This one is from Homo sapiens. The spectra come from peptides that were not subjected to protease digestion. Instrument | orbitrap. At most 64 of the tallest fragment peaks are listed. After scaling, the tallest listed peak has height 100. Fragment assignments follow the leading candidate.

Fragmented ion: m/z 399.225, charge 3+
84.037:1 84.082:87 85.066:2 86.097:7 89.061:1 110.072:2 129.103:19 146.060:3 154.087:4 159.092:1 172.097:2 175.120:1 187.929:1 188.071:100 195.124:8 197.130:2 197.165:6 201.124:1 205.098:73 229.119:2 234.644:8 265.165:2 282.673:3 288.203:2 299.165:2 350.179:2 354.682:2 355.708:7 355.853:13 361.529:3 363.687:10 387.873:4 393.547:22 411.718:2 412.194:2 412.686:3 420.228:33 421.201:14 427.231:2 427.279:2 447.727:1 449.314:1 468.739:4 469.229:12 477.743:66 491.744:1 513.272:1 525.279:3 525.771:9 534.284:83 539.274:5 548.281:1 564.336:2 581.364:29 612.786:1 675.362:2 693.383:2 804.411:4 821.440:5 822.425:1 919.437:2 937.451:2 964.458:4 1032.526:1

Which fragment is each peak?
y2 +RL 288.203 | y4 +HR 581.364 | y5²⁺ +E 355.708 | y6²⁺ +E 420.228 | y7²⁺ +D 477.743 | y8²⁺ +L 534.284 | y3-NH3 427.279 | y4-NH3 564.336 | y4-NH3²⁺ 282.673 | y5-NH3 693.383 | y6-H2O 821.440 | y6-NH3 822.425 | y6-NH3²⁺ 411.718 | y7-NH3 937.451 | y7-H2O²⁺ 468.739 | y8-H2O²⁺ 525.279 | y8-NH3²⁺ 525.771 | b4-NH3 469.229 | parent-NH3³⁺ 393.547 | int(LD-CO) 201.124 | int(LD) 229.119 | K-NH3 immonium 84.082 | L/I immonium 86.097 | H immonium 110.072

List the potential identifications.
1. KLDEEHRRL (99%)